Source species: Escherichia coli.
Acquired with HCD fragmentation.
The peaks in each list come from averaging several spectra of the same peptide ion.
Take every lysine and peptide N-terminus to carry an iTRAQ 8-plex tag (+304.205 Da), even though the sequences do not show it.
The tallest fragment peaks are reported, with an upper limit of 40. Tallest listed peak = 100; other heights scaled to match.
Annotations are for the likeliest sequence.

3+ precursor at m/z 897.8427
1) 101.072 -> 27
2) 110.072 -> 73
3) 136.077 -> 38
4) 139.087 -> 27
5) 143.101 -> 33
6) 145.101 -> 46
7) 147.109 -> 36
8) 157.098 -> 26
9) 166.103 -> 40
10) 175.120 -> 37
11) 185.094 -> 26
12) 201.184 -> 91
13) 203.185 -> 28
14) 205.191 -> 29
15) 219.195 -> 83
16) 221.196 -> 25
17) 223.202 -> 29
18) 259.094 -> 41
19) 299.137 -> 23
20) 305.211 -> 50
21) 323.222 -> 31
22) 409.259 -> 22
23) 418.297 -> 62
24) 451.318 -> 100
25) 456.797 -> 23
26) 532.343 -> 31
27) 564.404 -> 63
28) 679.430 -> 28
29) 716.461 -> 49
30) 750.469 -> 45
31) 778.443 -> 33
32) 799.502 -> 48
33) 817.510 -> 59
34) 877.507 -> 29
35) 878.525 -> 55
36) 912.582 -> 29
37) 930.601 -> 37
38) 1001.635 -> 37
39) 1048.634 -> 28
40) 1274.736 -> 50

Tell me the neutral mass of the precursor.
Taking the proton mass 1.00728 off the m/z and then multiplying by 3 gives 2690.506 Da.

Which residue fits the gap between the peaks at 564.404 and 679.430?
The spacing of 115.026 matches aspartate (D), whose residue mass is 115.027.

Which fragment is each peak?
immonium Q 101.072
internal PS-CO 157.098
internal PS 185.094
internal PSGG 299.137
intact tag 305.211
b1 418.297
y1 451.318
b2 532.343
y2 564.404
y3 679.430
b4 716.461
y4 750.469
b5-H2O 799.502
b5 817.510
y5 878.525
b6-H2O 912.582
b6 930.601
b7 1001.635
y7 1048.634
b10 1274.736

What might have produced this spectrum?
INALTIAGTDPSGGAGIQADLK
Estimated confidence: secure, 99%

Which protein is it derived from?
Hydroxymethylpyrimidine/phosphomethylpyrimidine kinase (thiD, P76422), residues 4 to 25.

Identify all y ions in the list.
y1, y2, y3, y4, y5 and y7.

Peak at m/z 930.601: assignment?
Assignment for m/z 930.601: b6, i.e. the first 6 residues (INALTI), charge 1+.

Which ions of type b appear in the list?
b1, b2, b4, b5, b6, b7 and b10.